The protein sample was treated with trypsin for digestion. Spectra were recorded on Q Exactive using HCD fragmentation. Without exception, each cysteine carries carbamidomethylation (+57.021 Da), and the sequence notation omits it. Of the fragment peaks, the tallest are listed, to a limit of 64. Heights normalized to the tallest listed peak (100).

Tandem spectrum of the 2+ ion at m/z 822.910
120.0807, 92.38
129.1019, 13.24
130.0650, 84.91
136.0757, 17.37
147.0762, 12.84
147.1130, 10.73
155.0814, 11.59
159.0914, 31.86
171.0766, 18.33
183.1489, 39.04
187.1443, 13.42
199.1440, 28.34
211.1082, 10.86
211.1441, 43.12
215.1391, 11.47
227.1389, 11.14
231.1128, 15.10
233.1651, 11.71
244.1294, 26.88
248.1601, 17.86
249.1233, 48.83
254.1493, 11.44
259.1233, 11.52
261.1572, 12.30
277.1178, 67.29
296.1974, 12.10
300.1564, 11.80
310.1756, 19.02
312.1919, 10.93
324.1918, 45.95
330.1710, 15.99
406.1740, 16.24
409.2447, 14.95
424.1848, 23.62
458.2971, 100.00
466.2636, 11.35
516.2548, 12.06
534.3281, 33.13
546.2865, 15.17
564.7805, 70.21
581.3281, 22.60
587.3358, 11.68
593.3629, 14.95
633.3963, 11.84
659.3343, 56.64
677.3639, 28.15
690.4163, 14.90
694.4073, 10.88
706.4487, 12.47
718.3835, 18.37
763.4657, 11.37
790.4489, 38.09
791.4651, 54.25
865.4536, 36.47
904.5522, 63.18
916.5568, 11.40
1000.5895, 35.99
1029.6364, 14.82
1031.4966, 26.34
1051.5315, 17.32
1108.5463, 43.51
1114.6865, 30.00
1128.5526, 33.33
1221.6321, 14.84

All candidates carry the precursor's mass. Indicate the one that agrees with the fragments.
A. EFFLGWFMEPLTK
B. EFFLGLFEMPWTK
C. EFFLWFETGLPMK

Answer: A

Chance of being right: 0.99
Peaks accounted for: 120.0807 (imm. F), 129.1019 (y1-H2O), 147.1130 (y1), 159.0914 (imm. W), 248.1601 (y2), 249.1233 (a2), 277.1178 (b2), 312.1919 (PLT internal), 406.1740 (b3-H2O), 424.1848 (b3), 458.2971 (y4), 587.3358 (y5), 718.3835 (y6), 865.4536 (y7), 1051.5315 (y8), 1108.5463 (y9), 1221.6321 (y10)